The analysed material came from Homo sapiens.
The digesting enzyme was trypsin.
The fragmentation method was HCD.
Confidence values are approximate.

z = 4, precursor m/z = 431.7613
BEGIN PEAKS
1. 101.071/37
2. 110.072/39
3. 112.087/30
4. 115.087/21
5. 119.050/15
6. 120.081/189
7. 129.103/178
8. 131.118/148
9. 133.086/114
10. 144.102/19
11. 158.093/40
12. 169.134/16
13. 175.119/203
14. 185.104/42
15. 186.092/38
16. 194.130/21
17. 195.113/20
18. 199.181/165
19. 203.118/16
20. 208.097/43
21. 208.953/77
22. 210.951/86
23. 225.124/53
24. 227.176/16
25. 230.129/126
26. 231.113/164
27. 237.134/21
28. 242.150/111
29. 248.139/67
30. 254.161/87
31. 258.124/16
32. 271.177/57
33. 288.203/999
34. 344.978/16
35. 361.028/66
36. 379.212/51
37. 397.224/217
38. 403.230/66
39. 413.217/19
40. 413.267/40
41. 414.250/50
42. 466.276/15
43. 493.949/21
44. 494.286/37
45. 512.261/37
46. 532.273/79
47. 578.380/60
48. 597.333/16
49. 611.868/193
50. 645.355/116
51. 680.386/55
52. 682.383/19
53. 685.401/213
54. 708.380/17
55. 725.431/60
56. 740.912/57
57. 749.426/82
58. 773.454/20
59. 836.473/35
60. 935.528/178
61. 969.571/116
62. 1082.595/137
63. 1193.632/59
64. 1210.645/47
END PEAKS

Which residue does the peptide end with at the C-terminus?
Residue: arginine (R).

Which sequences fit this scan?
ILQFPRPVKLEDLR (very high)

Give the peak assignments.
{"y1": 175.119, "y2": 288.203, "y3": 403.230, "y4": 532.273, "y5": 645.355, "y6": 773.454, "y8": 969.571, "y10^2+": 611.868, "y11^2+": 685.401, "y12^2+": 749.426, "b2": 227.176, "y1-NH3": 158.093, "y2-NH3": 271.177, "y4-NH3^2+": 258.124, "y12-NH3^2+": 740.912, "a2": 199.181, "internal LQ": 242.150, "internal PR": 254.161, "internal PRPVK": 578.380, "imm Q": 101.071, "imm R-NH3": 112.087, "imm F": 120.081}

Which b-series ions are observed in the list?
b2.

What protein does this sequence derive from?
Mitogen-activated protein kinase kinase kinase 2 (MAP3K2, Q9Y2U5), residues 56 to 69.